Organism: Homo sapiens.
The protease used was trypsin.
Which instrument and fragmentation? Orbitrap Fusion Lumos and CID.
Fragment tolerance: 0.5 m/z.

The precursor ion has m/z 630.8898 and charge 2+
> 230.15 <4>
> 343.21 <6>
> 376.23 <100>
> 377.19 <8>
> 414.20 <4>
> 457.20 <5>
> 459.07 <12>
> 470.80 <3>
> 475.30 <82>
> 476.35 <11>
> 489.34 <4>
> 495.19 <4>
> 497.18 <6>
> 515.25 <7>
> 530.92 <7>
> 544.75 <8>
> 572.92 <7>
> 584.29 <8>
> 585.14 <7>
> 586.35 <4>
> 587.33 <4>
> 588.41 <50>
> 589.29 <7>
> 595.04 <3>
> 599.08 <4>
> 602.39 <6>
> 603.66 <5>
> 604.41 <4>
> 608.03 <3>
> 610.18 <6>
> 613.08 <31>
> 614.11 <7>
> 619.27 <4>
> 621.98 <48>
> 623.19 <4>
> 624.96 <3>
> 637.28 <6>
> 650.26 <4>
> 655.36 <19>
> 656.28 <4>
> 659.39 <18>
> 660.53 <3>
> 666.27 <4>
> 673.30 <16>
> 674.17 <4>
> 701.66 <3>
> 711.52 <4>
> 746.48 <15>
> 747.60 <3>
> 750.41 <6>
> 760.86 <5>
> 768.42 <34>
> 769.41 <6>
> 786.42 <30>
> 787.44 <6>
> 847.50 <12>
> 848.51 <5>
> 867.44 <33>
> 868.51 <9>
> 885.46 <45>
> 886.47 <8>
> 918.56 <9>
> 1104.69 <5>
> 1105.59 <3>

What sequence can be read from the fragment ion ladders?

Precursor neutral mass is 1259.765 Da (m/z 630.8898, charge state 2+).

The y ions, taken from the C-terminus, build up from water plus a proton (19.018):
y1 376.23: +357.21 = K(+229.16)
y2 475.30: +99.07 = V
y3 588.41: +113.11 = L/I
y4 659.39: +70.98 = A
y5 746.48: +87.09 = S
y6 847.50: +101.02 = T
y7 918.56: +71.06 = A
From the final y ion to the whole peptide (MH+): 342.21 = tentatively R + W, order unknown

Start at 1.007 (a proton) and follow the b series from the N-terminus:
b? 343.21: +342.20 = tentatively R + W, order unknown
b? 414.20: +70.99 = A
b? 515.25: +101.05 = T
b? 602.39: +87.14 = S
b? 673.30: +70.91 = A
b? 786.42: +113.12 = L/I
b? 885.46: +99.04 = V
From the last b ion to the whole peptide (MH+, less water): 357.30 = K(+229.16)

Result: <gap 342.20>ATSALVK(tmt), incomplete where a mass is shown. L is written for L/I.

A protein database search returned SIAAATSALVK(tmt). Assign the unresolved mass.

342.20 Da is SIAA, whose residues add up to 342.190.
The peptide's calculated mass is 1259.765 Da.

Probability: 99%
Ion assignments:
m/z 343.21: b4
m/z 376.23: y1
m/z 377.19: y1 M+1
m/z 414.20: b5
m/z 457.20: y2-H2O
m/z 475.30: y2
m/z 476.35: y2 M+1
m/z 497.18: b6-H2O
m/z 515.25: b6
m/z 530.92: y9^2+
m/z 584.29: b7-H2O
m/z 588.41: y3
m/z 589.29: y3 M+1
m/z 602.39: b7
m/z 621.98: p-H2O^2+
m/z 655.36: b8-H2O
m/z 656.28: b8-H2O M+1
m/z 659.39: y4
m/z 660.53: y4 M+1
m/z 673.30: b8
m/z 674.17: b8 M+1
m/z 746.48: y5
m/z 747.60: y5 M+1
m/z 768.42: b9-H2O
m/z 769.41: b9-H2O M+1
m/z 786.42: b9
m/z 787.44: b9 M+1
m/z 847.50: y6
m/z 848.51: y6 M+1
m/z 867.44: b10-H2O
m/z 868.51: b10-H2O M+1
m/z 885.46: b10
m/z 886.47: b10 M+1
m/z 918.56: y7